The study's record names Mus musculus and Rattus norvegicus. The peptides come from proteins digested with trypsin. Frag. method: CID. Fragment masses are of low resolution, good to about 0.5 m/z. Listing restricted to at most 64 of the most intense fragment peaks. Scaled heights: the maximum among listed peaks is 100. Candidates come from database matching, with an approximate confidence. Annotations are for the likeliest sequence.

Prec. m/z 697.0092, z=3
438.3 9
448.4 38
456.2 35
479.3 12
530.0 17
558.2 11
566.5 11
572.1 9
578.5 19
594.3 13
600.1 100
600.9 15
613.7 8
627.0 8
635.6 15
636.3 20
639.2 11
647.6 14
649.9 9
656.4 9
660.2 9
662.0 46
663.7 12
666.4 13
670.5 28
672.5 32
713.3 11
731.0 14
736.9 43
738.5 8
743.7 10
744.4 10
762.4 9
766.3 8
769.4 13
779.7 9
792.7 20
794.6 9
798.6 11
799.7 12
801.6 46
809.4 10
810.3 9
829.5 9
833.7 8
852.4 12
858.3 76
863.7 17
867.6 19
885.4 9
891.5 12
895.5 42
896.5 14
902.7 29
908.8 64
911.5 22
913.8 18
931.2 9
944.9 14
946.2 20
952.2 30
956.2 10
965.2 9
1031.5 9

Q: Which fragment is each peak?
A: y(15)^2 at 858.3, y(16)^2 at 908.8, y(14)^2 at 801.6, y(13)^2 at 736.9, y(9) at 895.5, y(9)^2 at 448.4, y(12)^2 at 672.5, y(17)^2 at 952.2, b(7) at 902.7, y(6) at 670.5, y(10)^2 at 530.0, y(9) 13C at 896.5, y(8) at 798.6, b(14)^2 at 829.5, b(8) at 1031.5

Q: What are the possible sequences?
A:
1. WSTLEEK[Formyl]EYPGAHTATIK: very likely

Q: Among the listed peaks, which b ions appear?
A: b7, b8 and b14.

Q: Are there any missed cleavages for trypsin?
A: Zero missed sites.

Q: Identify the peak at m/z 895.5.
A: m/z 895.5 is assigned as y(9), that is, the last 9 residues (PGAHTATIK), charge 1+.

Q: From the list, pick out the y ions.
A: y6, y8, y9, y10, y12, y13, y14, y15, y16 and y17.